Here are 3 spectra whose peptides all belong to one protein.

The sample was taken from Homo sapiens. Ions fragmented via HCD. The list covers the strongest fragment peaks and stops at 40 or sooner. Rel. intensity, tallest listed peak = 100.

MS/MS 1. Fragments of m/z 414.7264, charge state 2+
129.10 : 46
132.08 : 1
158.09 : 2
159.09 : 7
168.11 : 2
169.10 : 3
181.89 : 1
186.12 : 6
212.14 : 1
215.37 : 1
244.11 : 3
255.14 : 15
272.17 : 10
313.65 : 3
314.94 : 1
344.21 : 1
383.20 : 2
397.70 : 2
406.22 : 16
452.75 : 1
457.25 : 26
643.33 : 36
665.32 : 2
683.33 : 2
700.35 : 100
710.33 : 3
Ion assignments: y6 (700.35); y5 (643.33); y4 (457.25); prec-NH3^2+ (406.22); y2-NH3 (255.14); y2 (272.17); Imm-W (159.09); b2 (186.12); internal-GW (244.11); y5-NH3^2+ (313.65); b2-NH3 (169.10); y6-NH3 (683.33); y1-NH3 (158.09); b2-H2O (168.11); y3-NH3 (383.20); a3 (344.21)
Sequence: KGWGQPR, 99%

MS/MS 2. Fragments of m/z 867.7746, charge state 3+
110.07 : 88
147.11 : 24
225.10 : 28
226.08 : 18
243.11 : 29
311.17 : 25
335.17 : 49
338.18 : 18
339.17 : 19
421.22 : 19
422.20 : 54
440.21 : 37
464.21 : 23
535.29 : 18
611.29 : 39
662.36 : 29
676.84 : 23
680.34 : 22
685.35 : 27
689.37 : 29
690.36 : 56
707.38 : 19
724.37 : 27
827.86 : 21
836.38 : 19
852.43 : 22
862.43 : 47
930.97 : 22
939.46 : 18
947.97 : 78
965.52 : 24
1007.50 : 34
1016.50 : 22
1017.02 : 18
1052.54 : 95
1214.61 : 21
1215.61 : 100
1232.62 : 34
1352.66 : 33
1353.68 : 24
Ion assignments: y10 (1215.61); y9 (1052.54); Imm-H (110.07); y17^2+ (947.97); b6-NH3 (690.36); y3 (335.17); y5 (611.29); b4-NH3 (440.21); b12-NH3 (1232.62); y18-H2O^2+ (1007.50); y11 (1352.66); b6-H2O (689.37); b2 (243.11); b2-H2O (225.10); b13-NH3^2+ (685.35); y6 (724.37); y1 (147.11); y4 (464.21); y11^2+ (676.84); b17-NH3^2+ (930.97); y7 (852.43); y18^2+ (1016.50); b6 (707.38); b3-NH3 (339.17); b3-H2O (338.18); b2-NH3 (226.08)
Sequence: QNLTLHPASSSLHYSLQLFEGMK, 99%

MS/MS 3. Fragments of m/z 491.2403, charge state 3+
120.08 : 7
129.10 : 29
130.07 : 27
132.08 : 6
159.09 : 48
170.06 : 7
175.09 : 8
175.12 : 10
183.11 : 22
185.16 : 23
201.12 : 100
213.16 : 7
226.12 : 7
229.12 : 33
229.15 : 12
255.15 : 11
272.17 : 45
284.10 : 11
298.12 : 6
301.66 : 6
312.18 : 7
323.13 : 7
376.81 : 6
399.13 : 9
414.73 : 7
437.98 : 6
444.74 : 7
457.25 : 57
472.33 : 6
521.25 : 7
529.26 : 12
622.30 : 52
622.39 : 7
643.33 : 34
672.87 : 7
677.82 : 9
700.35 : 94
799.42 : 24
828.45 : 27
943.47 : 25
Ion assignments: a2 (201.12); y6 (700.35); y4 (457.25); y10^2+ (622.30); Imm-W (159.09); y2 (272.17); y5 (643.33); b2 (229.12); y7 (828.45); y8 (943.47); y9^2+ (529.26); y2-NH3 (255.15); y1 (175.12); y11-H2O^2+ (677.82); internal-QP (226.12); y7^2+ (414.73)
Sequence: VEWNDKGWGQPR, 99%

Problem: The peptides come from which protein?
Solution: Branched-chain-amino-acid aminotransferase, mitochondrial (BCAT2, O15382).

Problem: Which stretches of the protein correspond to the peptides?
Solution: VEWNDKGWGQPR (68-79), KGWGQPR (73-79), QNLTLHPASSSLHYSLQLFEGMK (84-106).

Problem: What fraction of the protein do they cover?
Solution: 35 out of 392 residues (9%).